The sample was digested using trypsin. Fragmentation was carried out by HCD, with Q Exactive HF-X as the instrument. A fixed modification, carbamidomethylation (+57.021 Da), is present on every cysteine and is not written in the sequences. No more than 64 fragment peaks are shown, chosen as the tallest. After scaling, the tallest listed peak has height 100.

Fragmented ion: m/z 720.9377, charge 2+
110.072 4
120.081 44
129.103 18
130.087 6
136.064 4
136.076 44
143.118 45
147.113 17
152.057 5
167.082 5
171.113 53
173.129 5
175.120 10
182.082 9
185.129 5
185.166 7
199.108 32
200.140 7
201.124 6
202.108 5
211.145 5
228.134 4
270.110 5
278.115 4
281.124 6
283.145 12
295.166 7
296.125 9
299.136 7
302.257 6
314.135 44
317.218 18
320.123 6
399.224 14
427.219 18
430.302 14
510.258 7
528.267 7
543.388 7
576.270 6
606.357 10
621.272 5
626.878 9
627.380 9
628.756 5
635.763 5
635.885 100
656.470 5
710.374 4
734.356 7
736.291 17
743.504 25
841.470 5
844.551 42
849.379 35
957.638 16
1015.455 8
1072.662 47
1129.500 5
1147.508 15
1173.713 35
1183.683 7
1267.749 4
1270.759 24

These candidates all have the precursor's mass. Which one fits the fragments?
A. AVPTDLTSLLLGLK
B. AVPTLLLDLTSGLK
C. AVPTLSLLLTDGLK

AVPTDLTSLLLGLK, labeled A. Ion types: b and y; matched: 13 for A, 7 for B and 7 for C.

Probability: 99%
Peak annotations:
147.113,y1
317.218,y3
430.302,y4
543.388,y5
656.470,y6
743.504,y7
844.551,y8
957.638,y9
1072.662,y10
1173.713,y11
1270.759,y12
635.885,y12++
171.113,b2
129.103,y1-H2O
130.087,y1-NH3
626.878,y12-H2O++
143.118,a2
173.129,int SL-CO
199.108,int PT
201.124,int SL
296.125,int PTD-H2O
314.135,int PTD
427.219,int PTDL
528.267,int PTDLT
627.380,y12-H2O++ 13C